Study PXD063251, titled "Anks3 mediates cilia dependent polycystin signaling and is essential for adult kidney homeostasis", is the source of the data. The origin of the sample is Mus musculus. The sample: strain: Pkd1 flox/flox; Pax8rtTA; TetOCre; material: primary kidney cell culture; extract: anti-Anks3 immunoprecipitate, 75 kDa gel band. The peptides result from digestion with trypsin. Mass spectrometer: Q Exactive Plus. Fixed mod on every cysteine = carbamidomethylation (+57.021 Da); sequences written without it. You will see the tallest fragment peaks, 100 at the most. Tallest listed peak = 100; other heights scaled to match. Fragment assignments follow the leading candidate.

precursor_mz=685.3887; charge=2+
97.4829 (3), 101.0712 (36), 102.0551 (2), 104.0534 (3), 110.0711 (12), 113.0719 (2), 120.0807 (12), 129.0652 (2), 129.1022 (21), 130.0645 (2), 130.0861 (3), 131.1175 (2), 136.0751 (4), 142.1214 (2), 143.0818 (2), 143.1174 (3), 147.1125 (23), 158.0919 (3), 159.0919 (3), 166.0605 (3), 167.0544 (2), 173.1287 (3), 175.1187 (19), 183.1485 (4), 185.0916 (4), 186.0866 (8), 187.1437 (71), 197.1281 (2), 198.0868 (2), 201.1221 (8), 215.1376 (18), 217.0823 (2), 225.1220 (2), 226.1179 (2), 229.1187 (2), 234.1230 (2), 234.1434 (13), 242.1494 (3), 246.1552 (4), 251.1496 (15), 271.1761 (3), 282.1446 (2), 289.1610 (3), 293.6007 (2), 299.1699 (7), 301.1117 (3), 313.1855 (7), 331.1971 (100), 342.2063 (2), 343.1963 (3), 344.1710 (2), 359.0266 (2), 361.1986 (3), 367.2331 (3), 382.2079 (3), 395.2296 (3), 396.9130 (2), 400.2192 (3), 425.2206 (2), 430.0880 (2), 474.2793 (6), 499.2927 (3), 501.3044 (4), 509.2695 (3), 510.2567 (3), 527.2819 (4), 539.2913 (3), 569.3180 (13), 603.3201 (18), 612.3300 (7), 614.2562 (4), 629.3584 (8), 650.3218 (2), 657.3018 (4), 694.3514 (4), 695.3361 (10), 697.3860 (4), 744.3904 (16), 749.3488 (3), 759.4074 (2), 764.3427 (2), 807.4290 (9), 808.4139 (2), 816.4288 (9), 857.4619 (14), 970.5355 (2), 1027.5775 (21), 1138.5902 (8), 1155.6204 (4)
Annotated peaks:
331.1971  y3
187.1437  a2
101.0712  Q immonium
147.1125  y1
129.1022  y1-H2O
1027.5775  y10
215.1376  b2
744.3904  y7
857.4619  y8
569.3180  y11-H2O^2+
234.1434  y2
1138.5902  y11-NH3
629.3584  y6
186.0866  internal QG
201.1221  internal LD-CO
299.1699  internal LQG
612.3300  y6-NH3
313.1855  y3-H2O
1155.6204  y11
185.0916  internal PS
501.3044  y5
130.0861  y1-NH3
343.1963  b3
400.2192  b4
382.2079  b4-H2O
242.1494  internal LQ
158.0919  internal QG-CO
301.1117  internal DQG
197.1281  b2-H2O
229.1187  internal LD
Best hit: TLQGLLDQGIPSK 99%
Modified residues: none
Molecular formula: C60H104N16O20
Monoisotopic mass: 1368.7613 Da
Precursor mass error: +1.1 ppm
Bonds covered: 10 of 12
Protein match: Tyrosine-protein phosphatase non-receptor type 13 (Ptpn13, Q64512)
Protein's organism: Mus musculus
Precursor neutral mass: 1368.763 Da